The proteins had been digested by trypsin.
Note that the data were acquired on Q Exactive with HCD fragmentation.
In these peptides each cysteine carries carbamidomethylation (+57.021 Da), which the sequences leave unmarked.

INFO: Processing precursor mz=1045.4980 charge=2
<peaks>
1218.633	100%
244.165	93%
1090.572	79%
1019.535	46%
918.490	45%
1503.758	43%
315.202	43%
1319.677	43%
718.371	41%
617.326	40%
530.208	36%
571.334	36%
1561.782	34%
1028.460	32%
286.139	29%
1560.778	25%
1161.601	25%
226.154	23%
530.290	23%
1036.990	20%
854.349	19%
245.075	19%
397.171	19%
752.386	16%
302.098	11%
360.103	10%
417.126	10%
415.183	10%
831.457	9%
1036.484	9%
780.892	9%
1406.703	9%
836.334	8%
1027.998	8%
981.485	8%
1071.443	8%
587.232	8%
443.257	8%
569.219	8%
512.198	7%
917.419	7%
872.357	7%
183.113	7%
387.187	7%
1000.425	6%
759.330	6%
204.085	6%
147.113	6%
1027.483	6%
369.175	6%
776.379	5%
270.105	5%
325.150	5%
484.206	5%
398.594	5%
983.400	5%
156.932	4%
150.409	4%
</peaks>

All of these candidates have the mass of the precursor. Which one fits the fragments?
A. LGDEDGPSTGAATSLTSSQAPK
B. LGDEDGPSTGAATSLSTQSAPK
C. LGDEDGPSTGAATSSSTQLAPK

Answer: A, LGDEDGPSTGAATSLTSSQAPK. Matched b and y ions: 26 for A, 24 for B and 22 for C.

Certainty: 99%
Marked peaks:
y1	147.11
y2-18	226.15
y2	244.17
DE internal	245.08
b3	286.14
GDE internal	302.10
y3	315.20
DED internal	360.10
a4	387.19
b4-18	397.17
b4	415.18
GDED internal	417.13
y4	443.26
b5-18	512.20
b5	530.21
y5	530.29
b6-18	569.22
b6	587.23
y6	617.33
y7	718.37
y16(2+)	752.39
y17(2+)	780.89
y8	831.46
b9-18	854.35
b9	872.36
y9	918.49
b11	1000.43
y10	1019.54
prec-18(2+)	1036.48
prec-17(2+)	1036.99
b12	1071.44
y11	1090.57
y12	1161.60
y13	1218.63
y14	1319.68
y15	1406.70
y16	1503.76
y17	1560.78
y17+i	1561.78